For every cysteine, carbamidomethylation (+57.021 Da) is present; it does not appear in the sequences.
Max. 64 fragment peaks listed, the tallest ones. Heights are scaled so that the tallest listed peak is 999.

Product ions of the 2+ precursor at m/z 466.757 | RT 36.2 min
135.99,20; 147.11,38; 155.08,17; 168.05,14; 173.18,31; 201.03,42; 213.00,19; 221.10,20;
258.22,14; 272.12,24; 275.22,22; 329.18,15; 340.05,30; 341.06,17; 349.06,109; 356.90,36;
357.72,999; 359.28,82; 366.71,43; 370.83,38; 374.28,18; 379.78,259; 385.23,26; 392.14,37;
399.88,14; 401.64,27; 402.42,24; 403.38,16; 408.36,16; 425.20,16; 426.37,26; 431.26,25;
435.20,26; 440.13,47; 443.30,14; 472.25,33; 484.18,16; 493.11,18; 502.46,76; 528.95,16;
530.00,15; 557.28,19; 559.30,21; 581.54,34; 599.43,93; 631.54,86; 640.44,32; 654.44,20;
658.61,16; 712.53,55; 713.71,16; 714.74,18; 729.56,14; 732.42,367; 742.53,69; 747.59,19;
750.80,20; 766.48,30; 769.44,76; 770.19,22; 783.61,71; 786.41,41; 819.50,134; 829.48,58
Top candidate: ISTEQVQK
Chance of being right: 0.99
Calculated mass: 931.4975 Da; Share of listed intensity explained: 55%; Backbone bonds with an ion: 7 of 7; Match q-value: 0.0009; Protein's organism: Bos taurus; Precursor neutral mass: 931.499 Da; Residues the ladder does not order: none
Labelled peaks: 147.11 (y1) | 173.18 (a2) | 201.03 (b2) | 275.22 (y2) | 357.72 (y6-H2O++) | 366.71 (y6++) | 431.26 (b4) | 502.46 (y4) | 559.30 (b5) | 631.54 (y5) | 640.44 (b6-H2O) | 732.42 (y6) | 769.44 (b7-NH3) | 786.41 (b7) | 819.50 (y7)

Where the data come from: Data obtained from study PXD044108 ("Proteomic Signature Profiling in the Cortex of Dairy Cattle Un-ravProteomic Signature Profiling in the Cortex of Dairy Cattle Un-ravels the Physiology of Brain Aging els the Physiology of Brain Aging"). The specimen is from Bos taurus. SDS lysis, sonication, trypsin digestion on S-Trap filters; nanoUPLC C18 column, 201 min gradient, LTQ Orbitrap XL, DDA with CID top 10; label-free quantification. Proteins were proteolysed with trypsin. Fragment ions were generated by CID. MS2 resolution: low (0.5 m/z tolerance).